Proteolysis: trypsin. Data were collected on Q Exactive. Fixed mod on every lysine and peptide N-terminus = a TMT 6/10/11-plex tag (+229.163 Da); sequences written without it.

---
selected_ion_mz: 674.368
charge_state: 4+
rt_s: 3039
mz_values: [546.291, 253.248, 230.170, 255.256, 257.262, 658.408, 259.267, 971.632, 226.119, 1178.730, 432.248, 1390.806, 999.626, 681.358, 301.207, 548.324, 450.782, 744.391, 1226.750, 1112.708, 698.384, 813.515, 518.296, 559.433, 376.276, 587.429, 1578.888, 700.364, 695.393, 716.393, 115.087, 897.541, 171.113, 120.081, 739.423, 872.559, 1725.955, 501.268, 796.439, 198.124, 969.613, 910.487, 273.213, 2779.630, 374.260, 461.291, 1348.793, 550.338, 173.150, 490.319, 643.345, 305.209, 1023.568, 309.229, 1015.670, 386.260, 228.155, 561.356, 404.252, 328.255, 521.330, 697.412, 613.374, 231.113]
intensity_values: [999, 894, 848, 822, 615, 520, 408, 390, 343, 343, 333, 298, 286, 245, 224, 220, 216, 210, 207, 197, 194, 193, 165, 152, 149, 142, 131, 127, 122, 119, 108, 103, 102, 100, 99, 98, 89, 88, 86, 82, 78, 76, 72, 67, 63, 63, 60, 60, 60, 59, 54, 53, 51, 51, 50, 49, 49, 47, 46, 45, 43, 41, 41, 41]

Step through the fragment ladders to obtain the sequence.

Taking the precursor at m/z 674.368 with its charge of 4+, we get a neutral mass of 2693.443 Da.

In the y series, reading runs from the C-terminus and begins at water plus a proton (19.018):
y1 376.276: +357.258 = K(+229.16)
y2 490.319: +114.043 = N
y3 561.356: +71.037 = A
y4 658.408: +97.052 = P
y5 1015.670: +357.262 = K(+229.16)
y6 1178.730: +163.060 = Y
y8 1390.806: +212.076 = possibly D + P (order not shown)
y10 1578.888: +188.082 = possibly S + T (order not shown)
y11 1725.955: +147.067 = F
Between the last y ion and the whole peptide (MH+): 968.50 = an unread stretch

Reading the b ions from the N-terminus, with a proton (1.007) as the start:
b1 301.207: +300.200 = A with the terminal +229.16
b2 432.248: +131.041 = M
b3 546.291: +114.043 = N
b4 643.345: +97.054 = P
b5 744.391: +101.046 = T

The complement of y 1725.955 lies 225.11 from b 744.391: possibly P + Q (order not shown)

From these steps alone: AMNPT{225.11}F{188.082}{212.076}YKPANK.

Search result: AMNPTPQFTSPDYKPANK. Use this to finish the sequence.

225.11 Da is PQ, whose residues add up to 225.111.
188.082 Da is TS, whose residues add up to 188.080.
212.076 Da is PD, whose residues add up to 212.080.
Whole peptide: calculated 2693.446 Da, measured 2693.443.

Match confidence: almost certain, 99%
Peak labels:
376.28 → y1
490.32 → y2
561.36 → y3
658.41 → y4
1015.67 → y5
1178.73 → y6
1390.81 → y8
739.42 → y9(2+)
1578.89 → y10
1725.96 → y11
301.21 → b1
432.25 → b2
546.29 → b3
643.35 → b4
744.39 → b5
273.21 → a1
404.25 → a2
518.30 → a3
716.39 → a5
120.08 → Imm-F
230.17 → whole tag